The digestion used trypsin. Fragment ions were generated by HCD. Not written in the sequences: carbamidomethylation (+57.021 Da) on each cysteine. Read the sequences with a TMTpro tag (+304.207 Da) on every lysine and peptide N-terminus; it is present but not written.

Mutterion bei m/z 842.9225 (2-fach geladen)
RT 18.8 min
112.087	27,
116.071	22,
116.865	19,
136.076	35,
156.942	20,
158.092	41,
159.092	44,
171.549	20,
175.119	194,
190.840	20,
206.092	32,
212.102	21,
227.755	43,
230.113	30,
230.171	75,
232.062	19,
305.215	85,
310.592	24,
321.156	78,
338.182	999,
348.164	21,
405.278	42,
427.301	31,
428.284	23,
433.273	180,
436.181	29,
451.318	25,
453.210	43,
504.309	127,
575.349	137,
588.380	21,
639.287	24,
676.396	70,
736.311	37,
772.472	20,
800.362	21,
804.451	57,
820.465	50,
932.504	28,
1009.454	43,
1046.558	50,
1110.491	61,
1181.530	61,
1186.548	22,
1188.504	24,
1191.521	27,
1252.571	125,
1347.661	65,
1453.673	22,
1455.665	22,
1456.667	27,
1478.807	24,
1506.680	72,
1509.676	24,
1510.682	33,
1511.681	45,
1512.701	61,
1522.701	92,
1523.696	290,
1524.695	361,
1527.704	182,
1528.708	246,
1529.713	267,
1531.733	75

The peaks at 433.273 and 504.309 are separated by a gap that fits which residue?
Gap 71.036: alanine (A), residue mass 71.037.

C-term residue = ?
R (arginine).

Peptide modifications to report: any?
No, nothing to report.

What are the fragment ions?
immonium R-NH3 (112.087) | immonium Y (136.076) | y1-NH3 (158.092) | immonium W (159.092) | y1 (175.119) | int(TQ-H2O) (212.102) | int(TQ) (230.113) | cleaved tag (305.215) | y2-NH3 (321.156) | y2 (338.182) | a1 (405.278) | b1 (433.273) | y3-NH3 (436.181) | y3 (453.210) | b2 (504.309) | b3 (575.349) | y4 (639.287) | b4 (676.396) | y5-NH3 (736.311) | b5 (804.451) | b6 (932.504) | y7 (1009.454) | b7 (1046.558) | y8 (1110.491) | y9 (1181.530) | y10 (1252.571) | b9 (1347.661)

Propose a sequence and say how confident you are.
QAATQQNWDYR (99%)